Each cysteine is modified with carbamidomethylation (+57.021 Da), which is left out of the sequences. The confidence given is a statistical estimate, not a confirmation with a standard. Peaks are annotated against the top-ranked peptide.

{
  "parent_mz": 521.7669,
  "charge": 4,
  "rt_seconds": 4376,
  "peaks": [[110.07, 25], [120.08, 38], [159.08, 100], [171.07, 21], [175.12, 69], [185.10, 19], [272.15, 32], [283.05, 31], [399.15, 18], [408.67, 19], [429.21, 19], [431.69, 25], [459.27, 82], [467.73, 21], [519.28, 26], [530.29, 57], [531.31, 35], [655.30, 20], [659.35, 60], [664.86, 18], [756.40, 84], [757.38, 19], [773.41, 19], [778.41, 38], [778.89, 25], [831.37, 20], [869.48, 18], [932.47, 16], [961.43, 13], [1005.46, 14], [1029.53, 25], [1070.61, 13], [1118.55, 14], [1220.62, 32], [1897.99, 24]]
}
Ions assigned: 175.12 -> y1; 459.27 -> y5; 659.35 -> y7; 756.40 -> y8; 869.48 -> y9; 778.41 -> y15++; 1897.99 -> y19; 1005.46 -> b10; 1118.55 -> b11; 531.31 -> y11-H2O++; 159.08 -> a2
What it could be:
1) DAGTLAPEVLLPIPEAGGVAR with a calcium ion in place of two protons (+37.947 Da); the site is not settled, 0.40
2) anything else, 0.60

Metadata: Peptides were generated by digestion with trypsin. These spectra were measured on Orbitrap Fusion.